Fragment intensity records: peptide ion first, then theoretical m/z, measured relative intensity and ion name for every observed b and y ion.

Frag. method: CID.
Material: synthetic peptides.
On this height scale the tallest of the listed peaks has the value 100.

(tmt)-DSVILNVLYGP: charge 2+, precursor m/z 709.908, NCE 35
336.155 28% = y(3);
449.239 17% = y(4);
531.298 7% = b(3);
548.308 7% = y(5);
644.382 21% = b(4);
662.351 7% = y(6);
757.466 14% = b(5);
775.435 7% = y(7);
871.509 24% = b(6);
888.519 7% = y(8);
970.577 79% = b(7);
1083.661 100% = b(8);
1246.724 55% = b(9);
1303.746 21% = b(10)

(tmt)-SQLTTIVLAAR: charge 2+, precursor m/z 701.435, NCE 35
246.156 3% = y(2);
265.176 2% = y(5)++;
317.202 27% = b(1);
321.719 1% = y(6)++;
372.242 19% = y(7)++;
430.277 12% = y(4);
445.261 40% = b(2);
479.308 2% = y(9)++;
529.346 25% = y(5);
543.338 19% = y(10)++;
558.345 46% = b(3);
642.430 21% = y(6);
659.393 32% = b(4);
743.477 34% = y(7);
760.440 33% = b(5);
844.525 57% = y(8);
873.524 51% = b(6);
957.609 52% = y(9);
972.593 100% = b(7);
1085.677 78% = b(8);
1156.714 28% = b(9);
1227.751 23% = b(10)

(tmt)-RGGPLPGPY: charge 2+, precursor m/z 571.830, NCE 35
182.081 1% = y(1);
279.134 73% = y(2);
299.187 2% = b(4)++;
336.155 14% = y(3);
355.729 14% = b(5)++;
386.271 4% = b(1);
404.256 16% = b(6)++;
433.208 92% = y(4);
443.293 3% = b(2);
481.293 17% = b(8)++;
500.314 3% = b(3);
597.367 4% = b(4);
643.345 1% = y(6);
700.366 2% = y(7);
710.451 100% = b(5);
757.388 2% = y(8);
807.504 1% = b(6);
864.525 24% = b(7)